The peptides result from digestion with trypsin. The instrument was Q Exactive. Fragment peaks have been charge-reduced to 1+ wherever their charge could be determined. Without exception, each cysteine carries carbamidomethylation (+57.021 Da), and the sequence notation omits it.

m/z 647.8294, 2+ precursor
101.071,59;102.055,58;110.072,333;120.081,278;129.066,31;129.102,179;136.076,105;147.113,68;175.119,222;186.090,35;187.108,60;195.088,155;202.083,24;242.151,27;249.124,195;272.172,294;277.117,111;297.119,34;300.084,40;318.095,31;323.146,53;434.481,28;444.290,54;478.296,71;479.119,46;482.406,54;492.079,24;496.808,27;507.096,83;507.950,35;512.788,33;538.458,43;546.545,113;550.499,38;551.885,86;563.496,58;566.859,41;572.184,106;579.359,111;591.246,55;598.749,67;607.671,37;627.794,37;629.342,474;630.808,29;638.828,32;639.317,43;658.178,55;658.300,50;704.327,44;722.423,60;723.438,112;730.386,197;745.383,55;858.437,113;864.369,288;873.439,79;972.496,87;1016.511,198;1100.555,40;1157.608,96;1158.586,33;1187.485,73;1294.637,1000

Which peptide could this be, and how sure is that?
HGQVQDADVVAR - 99%

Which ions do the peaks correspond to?
110.072 immonium H
175.119 y1
195.088 b2
1157.608 y11
972.496 y9
873.439 y8
101.071 immonium Q
745.383 y7
444.290 y4
323.146 b3
639.317 prec-NH3(2+)
1100.555 y10
638.828 prec-H2O(2+)